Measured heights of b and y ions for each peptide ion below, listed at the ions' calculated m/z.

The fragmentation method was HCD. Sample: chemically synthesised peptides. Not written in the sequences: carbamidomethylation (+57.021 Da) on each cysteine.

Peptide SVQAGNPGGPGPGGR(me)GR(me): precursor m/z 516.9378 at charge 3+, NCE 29
187.108 170 b2
315.166 140 b3
386.203 40 b4
391.225 50 y8^2
419.736 70 y9^2
443.225 30 b5
448.246 70 y10^2
496.773 959 y11^2
553.794 150 y12^2
582.305 749 y13^2
617.824 999 y14^2
681.853 969 y15^2

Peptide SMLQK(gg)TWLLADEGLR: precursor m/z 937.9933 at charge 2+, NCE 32
175.119 90 y1
219.080 300 b2
332.164 130 b3
345.224 140 y3
460.222 70 b4
474.267 300 y4
589.294 170 y5
660.331 400 y6
702.360 80 b5
708.386 70 y11^2
772.415 30 y12^2
773.415 519 y7
803.408 50 b6
886.499 500 y8
1072.579 739 y9
1102.571 20 b8
1173.626 999 y10
1415.764 450 y11
1543.823 120 y12
1656.907 20 y13

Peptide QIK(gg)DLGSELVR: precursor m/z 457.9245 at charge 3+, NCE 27
175.119 250 y1
194.139 30 y3^2
242.150 60 b2
258.661 20 y4^2
274.187 350 y2
302.177 140 y5^2
330.687 40 y6^2
356.703 10 b5^2
387.271 969 y3
484.288 10 b3
516.314 749 y4
565.812 250 y9^2
599.315 20 b4
603.346 749 y5
622.354 60 y10^2
660.367 999 y6
712.399 20 b5
769.420 20 b6
773.452 80 y7
856.452 10 b7
888.479 60 y8

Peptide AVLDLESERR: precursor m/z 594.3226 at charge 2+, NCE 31
171.113 260 b2
175.119 270 y1
284.197 50 b3
331.220 240 y2
338.672 20 y5^2
395.214 999 y6^2
399.224 100 b4
452.728 70 y7^2
509.270 280 y8^2
512.308 40 b5
547.295 110 y4
558.804 70 y9^2
641.350 30 b6
676.337 60 y5
789.421 80 y6
904.448 100 y7
1013.526 100 b9
1017.532 90 y8

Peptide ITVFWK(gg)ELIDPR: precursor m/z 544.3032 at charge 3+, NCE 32
175.119 40 y1
215.139 110 b2
272.172 999 y2
314.207 20 b3
387.199 40 y3
461.276 20 b4
500.283 50 y4
585.817 30 y8^2
613.367 70 y5
647.355 10 b5
659.351 30 y9^2
742.409 110 y6
984.547 50 y7
1018.536 10 b7
1170.627 30 y8

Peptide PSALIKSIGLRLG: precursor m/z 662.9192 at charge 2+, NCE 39
185.092 210 b2
189.123 20 y2
256.129 969 b3
345.224 40 y3
369.213 589 b4
405.758 20 b8^2
422.274 70 y8^2
458.309 40 y4
478.816 20 y9^2
482.297 60 b5
515.330 210 y5
570.877 30 y11^2
610.392 20 b6
614.393 50 y12^2
628.414 190 y6
697.424 30 b7
715.446 829 y7
843.541 999 y8
956.625 569 y9
1069.709 170 y10
1140.746 120 y11
1227.778 160 y12

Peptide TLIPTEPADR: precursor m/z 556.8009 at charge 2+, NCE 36
175.119 200 y1
215.139 689 b2
328.223 20 b3
393.193 250 y7^2
449.735 10 y8^2
458.236 390 y4
587.278 120 y5
688.326 200 y6
785.379 999 y7
898.463 80 y8

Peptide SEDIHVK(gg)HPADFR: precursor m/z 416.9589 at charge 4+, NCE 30
175.119 70 y1
217.082 150 b2
303.156 919 y5^2
322.187 999 y2
332.109 70 b3
371.685 80 y6^2
407.548 340 y9^3
437.214 180 y3
445.242 130 y10^3
483.585 290 y11^3
492.754 110 y7^2
508.251 310 y4
526.599 110 y12^3
530.762 10 b8^2
542.288 180 y8^2
605.304 679 y5
610.818 270 y9^2
667.360 20 y10^2
681.320 20 b6
724.873 10 y11^2
742.363 100 y6
923.458 10 b7
984.501 40 y7